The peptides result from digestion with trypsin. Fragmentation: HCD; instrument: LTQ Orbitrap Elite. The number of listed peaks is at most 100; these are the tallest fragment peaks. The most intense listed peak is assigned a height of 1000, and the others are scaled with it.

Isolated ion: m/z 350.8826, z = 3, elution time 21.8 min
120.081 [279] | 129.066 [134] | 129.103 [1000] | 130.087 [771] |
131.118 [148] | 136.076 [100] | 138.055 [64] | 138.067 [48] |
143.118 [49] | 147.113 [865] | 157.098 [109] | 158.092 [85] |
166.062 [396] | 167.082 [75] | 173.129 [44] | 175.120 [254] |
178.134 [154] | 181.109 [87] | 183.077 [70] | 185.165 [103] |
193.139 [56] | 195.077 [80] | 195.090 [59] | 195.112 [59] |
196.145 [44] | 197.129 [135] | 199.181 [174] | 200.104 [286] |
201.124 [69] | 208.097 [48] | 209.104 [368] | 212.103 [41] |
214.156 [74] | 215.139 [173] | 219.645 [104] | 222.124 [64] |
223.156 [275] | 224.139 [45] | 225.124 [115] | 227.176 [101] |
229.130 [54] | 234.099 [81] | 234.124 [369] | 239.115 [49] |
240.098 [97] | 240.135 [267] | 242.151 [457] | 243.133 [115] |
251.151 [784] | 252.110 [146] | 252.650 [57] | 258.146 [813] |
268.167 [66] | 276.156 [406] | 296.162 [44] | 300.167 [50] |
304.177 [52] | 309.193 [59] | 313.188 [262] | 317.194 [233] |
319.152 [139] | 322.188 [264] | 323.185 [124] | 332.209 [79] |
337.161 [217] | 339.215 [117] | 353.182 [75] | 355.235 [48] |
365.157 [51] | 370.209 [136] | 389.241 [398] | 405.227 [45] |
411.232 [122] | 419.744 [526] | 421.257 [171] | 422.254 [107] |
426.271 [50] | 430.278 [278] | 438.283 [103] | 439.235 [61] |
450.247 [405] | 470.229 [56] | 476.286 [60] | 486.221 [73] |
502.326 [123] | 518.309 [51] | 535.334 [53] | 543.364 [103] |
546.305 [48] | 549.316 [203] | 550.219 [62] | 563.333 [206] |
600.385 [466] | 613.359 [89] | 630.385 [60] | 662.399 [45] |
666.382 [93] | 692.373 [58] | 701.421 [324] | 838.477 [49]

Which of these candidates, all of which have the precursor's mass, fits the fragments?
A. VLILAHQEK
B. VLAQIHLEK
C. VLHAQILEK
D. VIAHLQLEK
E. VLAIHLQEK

Answer: C

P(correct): 99%
Annotation:
129.103  y1-H2O
130.087  y1-NH3
147.113  y1
185.165  a2
258.146  y2-H2O
276.156  y2
313.188  internal-AQI
322.188  internal-LHA
332.209  b3-H2O
337.161  internal-HAQ
355.235  internal-QIL
389.241  y3
411.232  y7-NH3++
419.744  y7++
421.257  b4
426.271  internal-AQIL
450.247  internal-LHAQ
476.286  y8++
502.326  y4
549.316  b5
613.359  y5-NH3
630.385  y5
662.399  b6
701.421  y6
838.477  y7